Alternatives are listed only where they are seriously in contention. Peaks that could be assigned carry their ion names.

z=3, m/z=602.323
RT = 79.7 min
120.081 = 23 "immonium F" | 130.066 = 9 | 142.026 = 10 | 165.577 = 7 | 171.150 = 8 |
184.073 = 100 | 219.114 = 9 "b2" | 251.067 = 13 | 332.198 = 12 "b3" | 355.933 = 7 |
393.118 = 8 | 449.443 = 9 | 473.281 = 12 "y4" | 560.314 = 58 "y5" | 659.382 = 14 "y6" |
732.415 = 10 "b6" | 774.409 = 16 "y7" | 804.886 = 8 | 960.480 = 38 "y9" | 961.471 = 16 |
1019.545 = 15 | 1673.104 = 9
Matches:
  FALITWIGEDVSGLQR [0.99]
PTMs: none
Share of listed intensity explained: 47%
Observed mass: 1803.947 Da
Order not shown by the fragments: F1-A2, I4-W6, G8-E9, G13-R16

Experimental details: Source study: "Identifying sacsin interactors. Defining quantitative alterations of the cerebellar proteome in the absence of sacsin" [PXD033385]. Species in the dataset: Homo sapiens and Mus musculus. The study asks what sacsin, the protein lost in the neurodegenerative ataxia ARSACS, does in neurons. Endogenous sacsin was immunoprecipitated from SH-SY5Y cells differentiated into neurons, with SACS knockout cells as the negative control, to find its interactors. Label-free proteomics compared cerebella of 5-month-old Sacs knockout and wild-type mice (3 each, each injected twice). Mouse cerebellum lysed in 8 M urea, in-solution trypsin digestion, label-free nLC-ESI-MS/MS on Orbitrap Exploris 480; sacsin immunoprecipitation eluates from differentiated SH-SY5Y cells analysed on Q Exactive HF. Sample details: strain: C57BL/6; material: cerebellum; genotype: wild type; extract: whole tissue lysate (8 M urea); method: Orbitrap Exploris 480. Digestion enzyme: trypsin. Fragmentation: HCD.